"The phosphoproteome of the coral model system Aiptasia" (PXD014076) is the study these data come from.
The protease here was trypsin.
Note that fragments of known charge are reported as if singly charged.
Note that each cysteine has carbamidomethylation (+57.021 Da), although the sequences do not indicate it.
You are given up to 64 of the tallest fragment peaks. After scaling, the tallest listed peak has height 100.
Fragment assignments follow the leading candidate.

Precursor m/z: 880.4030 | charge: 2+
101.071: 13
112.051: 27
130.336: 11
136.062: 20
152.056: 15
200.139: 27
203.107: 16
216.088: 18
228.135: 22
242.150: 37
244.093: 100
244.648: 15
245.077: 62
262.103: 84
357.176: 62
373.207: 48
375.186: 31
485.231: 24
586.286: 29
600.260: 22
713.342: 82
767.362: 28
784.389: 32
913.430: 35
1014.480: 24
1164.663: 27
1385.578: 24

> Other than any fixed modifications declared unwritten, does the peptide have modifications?
The answer is no.

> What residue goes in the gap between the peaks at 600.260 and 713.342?
The gap equals 113.082 and corresponds to leucine or isoleucine (L/I), which has a residue mass of 113.084.

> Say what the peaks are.
244.093: y2-H2O | 262.103: y2 | 713.342: b6 | 357.176: b3 | 245.077: y2-NH3 | 242.150: int(QL) | 913.430: b8 | 784.389: b7 | 375.186: y3 | 767.362: b7-NH3 | 200.139: a2 | 485.231: y4-H2O | 1014.480: b9 | 228.135: b2 | 600.260: b5 | 101.071: imm(Q)

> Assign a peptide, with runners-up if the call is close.
1. NLEDQLAETQDQLQD [firm]

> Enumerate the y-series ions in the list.
y2 and y3.

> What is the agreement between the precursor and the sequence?
From the calculated m/z, 880.4027, an error of +0.4 ppm follows.

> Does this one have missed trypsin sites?
The peptide contains none.